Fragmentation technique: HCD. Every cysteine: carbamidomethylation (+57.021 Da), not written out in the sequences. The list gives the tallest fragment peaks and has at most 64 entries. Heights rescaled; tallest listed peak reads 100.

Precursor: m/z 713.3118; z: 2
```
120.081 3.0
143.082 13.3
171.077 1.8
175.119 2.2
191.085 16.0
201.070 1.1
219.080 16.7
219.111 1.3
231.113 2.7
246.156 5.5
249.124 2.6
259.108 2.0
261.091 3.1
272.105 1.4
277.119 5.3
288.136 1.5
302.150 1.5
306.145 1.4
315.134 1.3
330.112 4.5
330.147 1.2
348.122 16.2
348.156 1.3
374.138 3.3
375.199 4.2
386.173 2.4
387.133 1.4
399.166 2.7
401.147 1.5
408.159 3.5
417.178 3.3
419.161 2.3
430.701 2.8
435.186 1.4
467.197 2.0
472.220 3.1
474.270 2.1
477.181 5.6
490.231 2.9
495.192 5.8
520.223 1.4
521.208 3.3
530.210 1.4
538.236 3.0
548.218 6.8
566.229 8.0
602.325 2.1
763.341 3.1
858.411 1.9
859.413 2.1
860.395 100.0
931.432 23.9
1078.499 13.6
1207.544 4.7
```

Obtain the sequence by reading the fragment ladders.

With a charge of 2+, the precursor at m/z 713.3118 amounts to 1424.609 Da as a neutral molecule.

y-ion series, C-terminus onward, starting at 19.018 (water plus a proton):
y1 175.119: +156.101 = R
y2 246.156: +71.037 = A
y3 375.199: +129.043 = E
y4 474.270: +99.071 = V
y6 763.341: +289.071 = perhaps C(+57.02) + E (order unknown)
y7 860.395: +97.054 = P
y8 931.432: +71.037 = A
y9 1078.499: +147.067 = F
y10 1207.544: +129.045 = E
Beyond the last y ion, up to the whole peptide (MH+): 218.07 = perhaps A + M(+15.99), or M + S (order unknown)

Beginning at a proton (1.007), read the b ions from the N-terminus:
b2 219.080: +218.073 = perhaps A + M(+15.99), or M + S (order unknown)
b3 348.122: +129.042 = E
b4 495.192: +147.070 = F
b5 566.229: +71.037 = A

Partial sequence: [218.073 Da]EFAP[289.071 Da]VEAR.

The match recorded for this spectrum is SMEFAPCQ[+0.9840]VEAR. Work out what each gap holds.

SM accounts for the 218.073 gap (calc. 218.073).
C[+57.0215]Q[+0.9840] accounts for the 289.071 gap (calc. 289.073).
Peptide mass: 1424.606 Da (calculated).

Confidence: confident, 99%
Fragment annotation: 120.081 imm(F) | 175.119 y1 | 191.085 a2 | 201.070 b2-H2O | 219.080 b2 | 246.156 y2 | 249.124 int EF-CO | 259.108 int EF-H2O | 261.091 int ME | 277.119 int EF | 330.112 b3-H2O | 330.147 int EFA-H2O | 348.122 b3 | 348.156 int EFA | 375.199 y3 | 387.133 int PCQ[+0.9840] | 408.159 int MEF | 430.701 y7(2+) | 467.197 a4 | 474.270 y4 | 477.181 b4-H2O | 495.192 b4 | 538.236 a5 | 548.218 b5-H2O | 566.229 b5 | 763.341 y6 | 860.395 y7 | 931.432 y8 | 1078.499 y9 | 1207.544 y10